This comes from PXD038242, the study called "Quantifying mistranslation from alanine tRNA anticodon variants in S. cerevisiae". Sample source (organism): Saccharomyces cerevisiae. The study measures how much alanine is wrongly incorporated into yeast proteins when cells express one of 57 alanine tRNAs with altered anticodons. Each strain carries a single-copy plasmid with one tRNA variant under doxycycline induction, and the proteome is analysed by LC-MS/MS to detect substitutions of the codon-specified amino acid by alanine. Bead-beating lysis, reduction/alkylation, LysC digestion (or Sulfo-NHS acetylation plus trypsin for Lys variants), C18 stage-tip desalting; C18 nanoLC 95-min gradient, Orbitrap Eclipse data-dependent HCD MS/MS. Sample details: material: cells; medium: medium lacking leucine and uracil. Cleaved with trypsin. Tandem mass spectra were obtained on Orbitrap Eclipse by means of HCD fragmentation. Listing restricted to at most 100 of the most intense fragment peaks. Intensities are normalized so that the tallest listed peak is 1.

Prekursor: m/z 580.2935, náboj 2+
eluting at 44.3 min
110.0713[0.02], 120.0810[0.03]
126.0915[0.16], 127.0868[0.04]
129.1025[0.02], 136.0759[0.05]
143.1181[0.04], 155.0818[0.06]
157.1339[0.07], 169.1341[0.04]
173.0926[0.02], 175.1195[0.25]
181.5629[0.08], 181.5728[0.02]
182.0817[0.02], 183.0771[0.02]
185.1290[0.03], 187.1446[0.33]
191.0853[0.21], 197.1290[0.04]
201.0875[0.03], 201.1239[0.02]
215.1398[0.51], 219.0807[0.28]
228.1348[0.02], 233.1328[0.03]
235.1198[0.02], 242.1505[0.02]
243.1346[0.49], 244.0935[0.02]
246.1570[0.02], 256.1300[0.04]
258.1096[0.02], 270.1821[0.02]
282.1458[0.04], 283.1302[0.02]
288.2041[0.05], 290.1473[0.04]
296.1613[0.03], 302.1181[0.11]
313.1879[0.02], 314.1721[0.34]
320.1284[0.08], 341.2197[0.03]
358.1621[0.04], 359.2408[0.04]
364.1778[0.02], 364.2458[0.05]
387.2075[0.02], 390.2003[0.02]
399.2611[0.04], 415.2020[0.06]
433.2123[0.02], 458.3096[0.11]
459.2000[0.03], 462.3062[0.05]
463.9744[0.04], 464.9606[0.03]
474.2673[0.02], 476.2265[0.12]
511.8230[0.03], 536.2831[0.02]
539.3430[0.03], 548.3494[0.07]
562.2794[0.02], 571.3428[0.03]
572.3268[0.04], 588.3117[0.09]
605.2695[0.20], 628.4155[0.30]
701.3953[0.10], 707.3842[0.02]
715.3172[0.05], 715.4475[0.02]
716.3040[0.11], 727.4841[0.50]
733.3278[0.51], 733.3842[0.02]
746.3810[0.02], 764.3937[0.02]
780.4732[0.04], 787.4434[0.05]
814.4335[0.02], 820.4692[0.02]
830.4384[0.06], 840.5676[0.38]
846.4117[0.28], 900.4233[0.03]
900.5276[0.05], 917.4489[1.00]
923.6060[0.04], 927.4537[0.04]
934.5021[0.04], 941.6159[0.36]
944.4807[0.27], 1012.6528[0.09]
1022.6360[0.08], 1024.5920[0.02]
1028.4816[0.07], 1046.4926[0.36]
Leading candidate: IEAIQEWDR
P(correct): 0.99
Elemental formula: C51H78N14O17 | Calculated monoisotopic mass: 1158.5669 Da | Intensity explained: 47% | Cleavages seen: 8 of 8 | Source protein: E3 ubiquitin-protein ligase TOM1 (TOM1, Q03280) | Residues: 38-46 | Organism: Saccharomyces cerevisiae | Neutral mass: 1158.572 Da | Order not shown by the fragments: none
Matched peaks: 157.13 = internal AI-CO; 173.09 = internal EA-CO; 175.12 = y1; 183.08 = internal EA-H2O; 185.13 = internal AI; 201.09 = internal EA; 215.14 = a2; 242.15 = internal IQ; 243.13 = b2; 258.11 = internal QE; 290.15 = y2; 296.16 = b3-H2O; 313.19 = internal AIQ; 314.17 = b3; 358.16 = y5-H2O²⁺; 459.20 = y3-NH3; 476.23 = y3; 605.27 = y4; 715.32 = y5-H2O; 716.30 = y5-NH3; 733.33 = y5; 846.41 = y6; 900.42 = y7-NH3; 917.45 = y7; 1028.48 = y8-H2O; 1046.49 = y8